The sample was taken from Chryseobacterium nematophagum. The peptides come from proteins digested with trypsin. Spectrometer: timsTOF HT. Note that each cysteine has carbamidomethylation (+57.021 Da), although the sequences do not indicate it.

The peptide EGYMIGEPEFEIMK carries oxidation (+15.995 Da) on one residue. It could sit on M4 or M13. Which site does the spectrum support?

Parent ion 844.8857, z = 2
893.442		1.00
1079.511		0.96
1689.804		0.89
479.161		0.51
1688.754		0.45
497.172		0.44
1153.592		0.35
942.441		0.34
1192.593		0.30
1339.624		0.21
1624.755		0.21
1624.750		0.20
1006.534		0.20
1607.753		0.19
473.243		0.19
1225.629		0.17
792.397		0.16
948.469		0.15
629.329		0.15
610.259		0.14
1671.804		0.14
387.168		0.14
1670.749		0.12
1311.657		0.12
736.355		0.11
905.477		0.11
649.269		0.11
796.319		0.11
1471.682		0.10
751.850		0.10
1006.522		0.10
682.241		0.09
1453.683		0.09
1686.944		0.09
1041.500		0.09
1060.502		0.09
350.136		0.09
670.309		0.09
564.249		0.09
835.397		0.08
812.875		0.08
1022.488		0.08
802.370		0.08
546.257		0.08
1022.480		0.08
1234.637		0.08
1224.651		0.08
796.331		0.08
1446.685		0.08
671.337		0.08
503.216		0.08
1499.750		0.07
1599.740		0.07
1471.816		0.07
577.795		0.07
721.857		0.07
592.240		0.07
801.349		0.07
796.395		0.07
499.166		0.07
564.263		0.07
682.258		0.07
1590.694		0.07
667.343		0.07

The ions b4 at 497.172, y7 at 893.442 and y9 at 1079.511 fit M4 and not M13. The site is M4: EGYM[Oxidation]IGEPEFEIMK.

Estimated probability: 0.99
Assigned peaks: 667.343 (y5), 796.395 (y6), 893.442 (y7), 1022.488 (y8), 1079.511 (y9), 1192.593 (y10), 1339.624 (y11), 670.309 (y11^2+), 751.850 (y12^2+), 350.136 (b3), 497.172 (b4), 610.259 (b5), 796.319 (b7), 479.161 (b4-H2O), 546.257 (b5-CH4SO), 592.240 (b5-H2O), 649.269 (b6-H2O), 1688.754 (parent), 503.216 (internal EPEF)